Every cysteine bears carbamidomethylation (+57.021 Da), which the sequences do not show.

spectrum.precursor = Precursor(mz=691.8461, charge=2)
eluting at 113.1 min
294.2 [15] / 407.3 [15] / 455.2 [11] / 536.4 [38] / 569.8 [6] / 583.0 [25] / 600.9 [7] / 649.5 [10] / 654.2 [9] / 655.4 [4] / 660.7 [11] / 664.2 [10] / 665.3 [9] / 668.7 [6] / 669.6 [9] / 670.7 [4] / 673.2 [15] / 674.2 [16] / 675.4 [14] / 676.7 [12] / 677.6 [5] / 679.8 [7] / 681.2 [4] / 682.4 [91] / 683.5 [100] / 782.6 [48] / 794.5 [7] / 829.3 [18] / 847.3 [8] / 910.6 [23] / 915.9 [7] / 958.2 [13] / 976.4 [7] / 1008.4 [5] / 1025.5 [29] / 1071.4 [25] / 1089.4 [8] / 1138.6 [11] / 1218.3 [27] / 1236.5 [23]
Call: EDIDQVFELFK (confident, 99%)
PTMs: none
Formula: C64H95N13O21
Monoisotopic mass: 1381.6765 Da
Error: +0.8 ppm
Bond coverage: 9 of 10
Protein: Glycylpeptide N-tetradecanoyltransferase (NMT1, P14743)
Position in protein: 267-277
Species: Saccharomyces cerevisiae
Residues the ladder does not order: E1-D2
Peak labels: 294.2: y(2) | 407.3: y(3) | 455.2: b(4)-18 | 536.4: y(4) | 569.8: y(9)^2 | 683.5: y(5) | 782.6: y(6) | 829.3: b(7)-18 | 847.3: b(7) | 910.6: y(7) | 976.4: b(8) | 1008.4: y(8)-17 | 1025.5: y(8) | 1089.4: b(9) | 1138.6: y(9) | 1236.5: b(10)

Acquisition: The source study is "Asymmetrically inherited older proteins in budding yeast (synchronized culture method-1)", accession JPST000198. Sampled organism(s): Saccharomyces cerevisiae. Sample conditions: material: daughter cells; treatment: alpha-factor synchronization; time: one cell cycle after G1 release; fraction: fraction 1. The proteins underwent trypsin digestion. Spectra from LTQ Orbitrap. The fragment scans are low resolution (about ±0.5 m/z).